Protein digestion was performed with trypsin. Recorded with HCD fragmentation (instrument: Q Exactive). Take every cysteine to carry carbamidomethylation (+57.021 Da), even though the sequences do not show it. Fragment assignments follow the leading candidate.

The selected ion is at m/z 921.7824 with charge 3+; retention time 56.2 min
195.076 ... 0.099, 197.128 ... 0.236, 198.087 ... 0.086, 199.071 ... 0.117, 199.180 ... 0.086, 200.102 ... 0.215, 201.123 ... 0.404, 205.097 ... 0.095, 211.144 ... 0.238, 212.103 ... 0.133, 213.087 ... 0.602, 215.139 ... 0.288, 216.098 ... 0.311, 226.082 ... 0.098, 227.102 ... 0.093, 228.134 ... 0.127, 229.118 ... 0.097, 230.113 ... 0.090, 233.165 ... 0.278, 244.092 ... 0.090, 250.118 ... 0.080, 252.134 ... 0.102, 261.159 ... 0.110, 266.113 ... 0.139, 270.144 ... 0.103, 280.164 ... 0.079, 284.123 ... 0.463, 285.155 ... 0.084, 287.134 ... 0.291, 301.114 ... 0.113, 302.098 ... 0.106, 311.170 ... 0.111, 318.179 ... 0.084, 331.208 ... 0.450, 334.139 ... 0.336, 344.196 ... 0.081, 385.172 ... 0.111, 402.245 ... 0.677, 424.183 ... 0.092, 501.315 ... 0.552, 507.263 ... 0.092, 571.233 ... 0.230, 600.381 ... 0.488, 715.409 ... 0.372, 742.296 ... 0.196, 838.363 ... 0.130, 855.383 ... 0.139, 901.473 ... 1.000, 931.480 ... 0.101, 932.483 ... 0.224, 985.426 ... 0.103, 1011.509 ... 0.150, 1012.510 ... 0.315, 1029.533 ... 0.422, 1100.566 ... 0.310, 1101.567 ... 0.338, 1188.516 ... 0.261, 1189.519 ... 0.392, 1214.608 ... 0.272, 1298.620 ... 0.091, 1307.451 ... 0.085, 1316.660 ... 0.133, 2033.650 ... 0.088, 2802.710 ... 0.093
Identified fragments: 331.21 (y3 +GVR), 402.25 (y4 +A), 501.32 (y5 +V), 600.38 (y6 +V), 715.41 (y7 +D), 901.47 (y9 +GE), 1029.53 (y10 +Q), 1100.57 (y11 +A), 1214.61 (y12 +N), 1011.51 (y19^2), 213.09 (b2 +DP), 284.12 (b3 +A), 385.17 (b4 +T), 571.23 (b6 +GE), 742.30 (b8 +NG), 855.38 (b9 +L), 1188.52 (b12 +FGE), 1012.51 (y10-NH3), 1298.62 (y13-NH3), 195.08 (b2-H2O), 266.11 (b3-H2O), 424.18 (b5-H2O), 838.36 (b9-NH3), 985.43 (b10-NH3), 197.13 (int. LT-H2O), 198.09 (int. TN-H2O), 200.10 (int. AQ), 205.10 (int. FG), 212.10 (int. ATG-H2O), 215.14 (int. LT), 216.10 (int. TN), 226.08 (int. EN-H2O), 228.13 (int. VAG), 230.11 (int. ATG), 233.17 (int. LF-CO), 244.09 (int. EN), 252.13 (int. PAT-H2O), 261.16 (int. LF), 270.14 (int. PAT), 285.16 (int. NGL), 287.13 (int. TNA), 301.11 (int. GEN), 302.10 (int. GED), 318.18 (int. GLF), 334.14 (int. FGE), 1101.57 (y11 iso1)
Leading candidate: DPATGENGLFGEFLTNAQGEDVVAGVR (confidence 0.99)
Formula: C119H183N33O43
Theoretical neutral mass: 2762.3148 Da
Explained intensity: 81%
Bond coverage: 16 of 26
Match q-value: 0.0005
Observed mass: 2762.325 Da
Residues the ladder does not order: D1-P2, G5-E6, N7-G8, F10-E12, F13-T15, G19-E20, G25-R27